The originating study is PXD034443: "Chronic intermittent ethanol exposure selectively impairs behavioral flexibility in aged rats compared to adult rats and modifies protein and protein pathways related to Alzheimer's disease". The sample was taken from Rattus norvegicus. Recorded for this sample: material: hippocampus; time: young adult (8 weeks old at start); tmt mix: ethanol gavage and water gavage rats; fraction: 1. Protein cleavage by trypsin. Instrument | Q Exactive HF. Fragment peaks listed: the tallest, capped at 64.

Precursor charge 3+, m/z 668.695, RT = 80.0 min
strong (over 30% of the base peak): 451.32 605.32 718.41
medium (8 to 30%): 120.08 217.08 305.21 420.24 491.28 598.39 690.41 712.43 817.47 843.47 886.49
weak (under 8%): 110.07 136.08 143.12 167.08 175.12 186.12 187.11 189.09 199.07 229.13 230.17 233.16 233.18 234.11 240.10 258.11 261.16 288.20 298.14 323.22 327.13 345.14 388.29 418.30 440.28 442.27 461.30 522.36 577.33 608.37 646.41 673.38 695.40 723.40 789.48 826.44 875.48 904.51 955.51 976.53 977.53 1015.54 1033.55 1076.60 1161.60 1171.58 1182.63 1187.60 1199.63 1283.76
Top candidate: (+304.21)-DANIVSEQMNFK(+304.21) (99%)
Modified residues: a TMTpro tag on the N-terminus and a TMTpro tag on K12
Elemental formula: C75[13C]14H144N18[15N]4O27S
Monoisotopic mass: 2003.0643 Da
Backbone bonds with an ion: 11 of 11
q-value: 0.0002
Order not fixed by the main ion series: none
Interpreted peaks: imm F (120.08); internal-VS (187.11); internal-SE-CO (189.09); internal-SE-H2O (199.07); internal-SE (217.08); internal-EQ-H2O (240.10); internal-EQ (258.11); intact tag (305.21); internal-SEQ-H2O (327.13); internal-SEQ (345.14); b1 (420.24); y1 (451.32); b2 (491.28); a3 (577.33); y2 (598.39); b3 (605.32); a4 (690.41); y3-NH3 (695.40); y3 (712.43); b4 (718.41); a5 (789.48); b5 (817.47); y4-NH3 (826.44); y4 (843.47); b6-H2O (886.49); b6 (904.51); b7-H2O (1015.54); b7 (1033.55); b8 (1161.60); y7 (1187.60)